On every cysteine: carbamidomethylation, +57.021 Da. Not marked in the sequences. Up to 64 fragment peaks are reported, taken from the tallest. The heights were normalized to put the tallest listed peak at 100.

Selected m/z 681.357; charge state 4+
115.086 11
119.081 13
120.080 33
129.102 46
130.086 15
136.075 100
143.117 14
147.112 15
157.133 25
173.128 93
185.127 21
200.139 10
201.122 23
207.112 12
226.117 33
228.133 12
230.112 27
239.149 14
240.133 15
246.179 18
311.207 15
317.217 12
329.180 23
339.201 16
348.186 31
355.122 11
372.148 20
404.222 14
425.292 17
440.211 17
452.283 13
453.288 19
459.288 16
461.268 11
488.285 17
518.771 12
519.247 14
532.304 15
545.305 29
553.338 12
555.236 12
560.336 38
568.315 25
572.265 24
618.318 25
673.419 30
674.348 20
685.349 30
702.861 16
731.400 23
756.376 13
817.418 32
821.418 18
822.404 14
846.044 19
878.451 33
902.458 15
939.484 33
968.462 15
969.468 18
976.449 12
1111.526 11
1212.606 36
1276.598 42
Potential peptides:
1) SLQENIAYGLTQKPTM[Oxidation]EEITAAAVK, 99%
Molecular formula: C118H196N30O41S
Calculated monoisotopic mass: 2721.3895 Da
Bond coverage: 13 of 24
Organism: Homo sapiens
Precursor neutral mass: 2721.399 Da
Order not shown by the fragments: S1-L2, E4-N5, Y8-L10, T11-Q12, K13-E18
Peak labels:
m/z 136.075: imm(Y)
m/z 173.128: a2
m/z 129.102: y1-H2O
m/z 560.336: y6
m/z 817.418: y15++
m/z 673.419: y7
m/z 685.349: b6
m/z 572.265: b5
m/z 329.180: b3
m/z 201.122: b2
m/z 372.148: QEN internal
m/z 246.179: y2
m/z 440.211: b4-H2O
m/z 702.861: y13++
m/z 459.288: y5
m/z 147.112: y1
m/z 130.086: y1-NH3
m/z 756.376: b7
m/z 317.217: y3
m/z 555.236: b5-NH3

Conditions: Sample source (organism): Homo sapiens. Enzymatic digestion was performed using trypsin. Method used for fragmentation: HCD.